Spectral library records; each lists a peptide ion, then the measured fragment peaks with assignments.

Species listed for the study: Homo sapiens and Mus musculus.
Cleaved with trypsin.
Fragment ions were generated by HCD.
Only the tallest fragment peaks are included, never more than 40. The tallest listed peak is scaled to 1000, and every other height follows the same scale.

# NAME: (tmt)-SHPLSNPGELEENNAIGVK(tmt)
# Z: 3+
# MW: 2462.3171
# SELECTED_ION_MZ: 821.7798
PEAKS
#1 155.08; 98 internal PG
#2 175.12; 147
#3 226.12; 124
#4 230.17; 950 whole tag
#5 272.17; 143
#6 284.12; 347 internal PGE
#7 317.20; 198 b1
#8 318.70; 158
#9 329.24; 138
#10 358.23; 126
#11 376.16; 111
#12 376.28; 789 y1
#13 397.21; 125 internal PGEL
#14 424.24; 128 b6-H2O++
#15 424.73; 155
#16 426.26; 129 a2
#17 433.24; 156 b6++
#18 454.26; 739 b2
#19 475.35; 169 y2
#20 501.77; 118 b8-NH3++
#21 532.36; 1000 y3
#22 543.31; 103
#23 574.80; 189 b9++
#24 575.30; 225 b9++ M+1
#25 609.26; 177
#26 631.84; 109
#27 636.40; 99 a4
#28 645.45; 466 y4
#29 664.40; 227 b4
#30 716.49; 168 y5
#31 751.42; 119 b5
#32 758.47; 196
#33 813.45; 119
#34 865.47; 485 b6
#35 987.53; 103
#36 1148.59; 117 b9
#37 1285.67; 102
#38 1485.76; 128
#39 1486.69; 183
#40 1487.75; 102
Match confidence: 99%

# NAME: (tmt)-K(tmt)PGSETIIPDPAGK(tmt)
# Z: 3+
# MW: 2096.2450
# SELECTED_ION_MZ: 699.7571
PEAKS
#1 110.07; 209
#2 120.08; 55
#3 136.08; 55
#4 175.12; 132
#5 176.16; 48
#6 188.16; 47
#7 213.09; 106 internal PD
#8 230.17; 669 whole tag
#9 248.18; 233
#10 301.20; 235 y4++
#11 315.26; 63
#12 343.25; 93
#13 376.27; 301 y1
#14 407.23; 49 y6++
#15 433.30; 202 y2
#16 479.29; 214 b5++
#17 489.36; 48
#18 501.33; 50
#19 504.33; 139 y3
#20 507.80; 99
#21 515.82; 284
#22 520.81; 98 b6-H2O++
#23 529.31; 53
#24 529.82; 749 b6++
#25 572.36; 338
#26 577.35; 109 b7-H2O++
#27 586.36; 520 b7++
#28 587.43; 229 b1
#29 601.39; 1000 y4
#30 601.50; 53
#31 629.38; 141
#32 642.90; 121 b8++
#33 667.89; 76
#34 716.41; 83 y5
#35 766.45; 86
#36 813.47; 382 y6
#37 850.45; 52
#38 1058.62; 110 b6
#39 1171.71; 123 b7
#40 1284.78; 60 b8
Match confidence: 99%